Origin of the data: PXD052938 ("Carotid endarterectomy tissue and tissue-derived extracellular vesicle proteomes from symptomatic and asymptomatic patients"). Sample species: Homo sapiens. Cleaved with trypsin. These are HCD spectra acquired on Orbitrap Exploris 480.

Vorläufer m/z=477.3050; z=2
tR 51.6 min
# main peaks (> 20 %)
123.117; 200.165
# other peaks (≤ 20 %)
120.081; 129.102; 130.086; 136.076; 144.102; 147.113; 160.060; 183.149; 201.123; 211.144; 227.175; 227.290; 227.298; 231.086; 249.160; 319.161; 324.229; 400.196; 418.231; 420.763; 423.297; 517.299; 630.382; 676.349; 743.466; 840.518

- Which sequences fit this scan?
  * IPLLVVGN[Deamidated]K, 0.98

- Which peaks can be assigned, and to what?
  129.102 [y1-H2O], 130.086 [y1-NH3], 147.113 [y1], 183.149 [a2], 211.144 [b2], 319.161 [y3], 324.229 [b3], 418.231 [y4], 420.763 [y8(2+)], 517.299 [y5], 630.382 [y6], 743.466 [y7], 840.518 [y8]

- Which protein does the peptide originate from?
  Ras-related protein Ral-B (RALB, P11234), residues 121 to 129.

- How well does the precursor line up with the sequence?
  The theoretical m/z is 477.3051, which gives an error of -0.3 ppm.

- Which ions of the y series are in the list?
  y1, y3, y4, y5, y6, y7 and y8.

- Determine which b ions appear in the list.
  b2 and b3.